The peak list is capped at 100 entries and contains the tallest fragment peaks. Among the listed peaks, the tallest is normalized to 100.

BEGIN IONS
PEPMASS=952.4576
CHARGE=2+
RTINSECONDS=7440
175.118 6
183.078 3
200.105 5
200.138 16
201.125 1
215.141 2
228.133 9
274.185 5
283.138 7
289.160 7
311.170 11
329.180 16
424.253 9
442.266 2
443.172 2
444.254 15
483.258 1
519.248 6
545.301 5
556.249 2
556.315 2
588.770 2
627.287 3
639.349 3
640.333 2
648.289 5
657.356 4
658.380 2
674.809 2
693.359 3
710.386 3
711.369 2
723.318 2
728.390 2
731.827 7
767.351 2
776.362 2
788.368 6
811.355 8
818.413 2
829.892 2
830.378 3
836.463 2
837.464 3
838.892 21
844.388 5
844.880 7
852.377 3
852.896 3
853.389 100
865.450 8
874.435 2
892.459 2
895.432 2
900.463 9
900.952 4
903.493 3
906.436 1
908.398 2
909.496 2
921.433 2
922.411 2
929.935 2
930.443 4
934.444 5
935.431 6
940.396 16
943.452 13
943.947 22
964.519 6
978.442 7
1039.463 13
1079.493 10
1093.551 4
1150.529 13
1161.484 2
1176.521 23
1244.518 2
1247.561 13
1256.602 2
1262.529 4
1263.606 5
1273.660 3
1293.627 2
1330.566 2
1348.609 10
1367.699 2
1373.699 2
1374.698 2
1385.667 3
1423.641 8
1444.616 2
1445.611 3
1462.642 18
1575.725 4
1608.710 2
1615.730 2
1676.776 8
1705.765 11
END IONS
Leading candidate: (+57.02)-GITINTAHVEYETENR - leaning, 75%
Observed mass: 1902.901 Da
Fragment assignments:
1176.521  y9
943.947  p-NH3^2+
838.892  y14^2+
1462.642  y12
940.396  y7
329.180  b3
200.138  a2
1247.561  y10
1039.463  y8
943.452  p-H2O^2+
311.170  b3-H2O
1348.609  y11
228.133  b2
424.253  b4-H2O
865.450  b8
1676.776  y14
811.355  y6
289.160  y2
731.827  y12^2+
788.368  y13^2+
964.519  b9
519.248  y4
175.118  y1
648.289  y5
1575.725  y13
1093.551  b10
657.356  b6
830.378  y14-NH3^2+
1385.667  b12
710.386  b7-H2O
639.349  b6-H2O
1445.611  y12-NH3
711.369  b7-NH3
674.809  y11^2+
588.770  y9^2+
1615.730  b14
442.266  b4
895.432  y15^2+
640.333  b6-NH3
829.892  y14-H2O^2+
723.318  y12-NH3^2+
728.390  b7

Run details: Digestion: trypsin. Data were collected with HCD fragmentation on Q Exactive.